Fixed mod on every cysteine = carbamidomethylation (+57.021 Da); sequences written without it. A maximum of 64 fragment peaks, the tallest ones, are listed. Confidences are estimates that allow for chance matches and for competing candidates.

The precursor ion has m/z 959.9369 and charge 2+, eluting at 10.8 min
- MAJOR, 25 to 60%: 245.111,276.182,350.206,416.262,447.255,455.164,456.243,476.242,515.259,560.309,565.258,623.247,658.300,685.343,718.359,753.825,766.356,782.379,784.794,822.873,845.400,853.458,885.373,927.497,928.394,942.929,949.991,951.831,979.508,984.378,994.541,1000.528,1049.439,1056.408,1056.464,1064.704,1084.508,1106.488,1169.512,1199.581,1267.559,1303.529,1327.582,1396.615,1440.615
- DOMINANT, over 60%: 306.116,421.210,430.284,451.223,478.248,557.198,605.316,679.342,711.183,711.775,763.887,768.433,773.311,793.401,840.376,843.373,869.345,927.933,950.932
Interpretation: LVHQNSASDDAEASM[+15.9949]ISK
Assignment confidence: 90%
Mods: oxidation on M15; Molecular formula: C77H127N23O32S; Calculated monoisotopic mass: 1917.8738 Da; Cleavages seen: 5 of 17; Order not shown by the fragments: L1-N5, S8-E12, A13-I16, S17-K18
Peak annotations: 1169.512 y11, 1327.582 y13, 679.342 b6, 1267.559 b12, 843.373 b16(2+), 950.932 prec-H2O(2+)

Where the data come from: In terms of species, the sample is from Mus musculus. Recorded for this sample: material: spleen macrophages; health: beta-thalassemia; genotype: Hbbth3/+ (heterozygous beta1/beta2 globin deletion). enzyme=trypsin. Instrument: timsTOF Pro 2.